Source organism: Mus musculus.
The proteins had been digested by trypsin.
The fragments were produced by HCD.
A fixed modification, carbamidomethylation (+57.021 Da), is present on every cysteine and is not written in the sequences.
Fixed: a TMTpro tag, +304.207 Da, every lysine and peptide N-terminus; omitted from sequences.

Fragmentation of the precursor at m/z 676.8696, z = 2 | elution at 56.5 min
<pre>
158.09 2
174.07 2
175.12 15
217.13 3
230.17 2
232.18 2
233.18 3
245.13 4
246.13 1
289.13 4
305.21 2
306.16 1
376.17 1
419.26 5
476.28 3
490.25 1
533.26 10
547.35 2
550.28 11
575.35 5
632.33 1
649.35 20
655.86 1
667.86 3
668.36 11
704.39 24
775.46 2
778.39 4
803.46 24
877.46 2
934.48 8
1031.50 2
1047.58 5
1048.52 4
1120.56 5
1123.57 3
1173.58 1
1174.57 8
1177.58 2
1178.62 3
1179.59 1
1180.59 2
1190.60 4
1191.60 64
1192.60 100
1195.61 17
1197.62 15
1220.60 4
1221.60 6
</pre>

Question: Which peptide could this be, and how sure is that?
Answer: NGVEVPFMR (99%)

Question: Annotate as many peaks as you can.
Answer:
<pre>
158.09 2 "y(1)-NH3"
174.07 2 "unassigned"
175.12 15 "y(1)"
217.13 3 "unassigned"
230.17 2 "unassigned"
232.18 2 "unassigned"
233.18 3 "unassigned"
245.13 4 "unassigned"
246.13 1 "unassigned"
289.13 4 "y(2)-NH3"
305.21 2 "whole tag"
306.16 1 "y(2)"
376.17 1 "int. PFM"
419.26 5 "b(1)"
476.28 3 "b(2)"
490.25 1 "unassigned"
533.26 10 "y(4)-NH3"
547.35 2 "a(3)"
550.28 11 "y(4)"
575.35 5 "b(3)"
632.33 1 "y(5)-NH3"
649.35 20 "y(5)"
655.86 1 "unassigned"
667.86 3 "p-H2O++"
668.36 11 "p-NH3++"
704.39 24 "b(4)"
775.46 2 "a(5)"
778.39 4 "y(6)"
803.46 24 "b(5)"
877.46 2 "y(7)"
934.48 8 "y(8)"
1031.50 2 "unassigned"
1047.58 5 "b(7)"
1048.52 4 "unassigned"
1120.56 5 "unassigned"
1123.57 3 "unassigned"
1173.58 1 "unassigned"
1174.57 8 "unassigned"
1177.58 2 "unassigned"
1178.62 3 "b(8)"
1179.59 1 "unassigned"
1180.59 2 "unassigned"
1190.60 4 "unassigned"
1191.60 64 "unassigned"
1192.60 100 "unassigned"
1195.61 17 "unassigned"
1197.62 15 "unassigned"
1220.60 4 "unassigned"
1221.60 6 "unassigned"
</pre>

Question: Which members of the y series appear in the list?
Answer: y1, y2, y4, y5, y6, y7 and y8.

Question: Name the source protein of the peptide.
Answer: Phosphatidylinositol 4-kinase alpha (Pi4ka, E9Q3L2), residues 1245 to 1253.

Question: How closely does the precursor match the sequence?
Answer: Theoretical m/z 676.8694; mass error +0.3 ppm.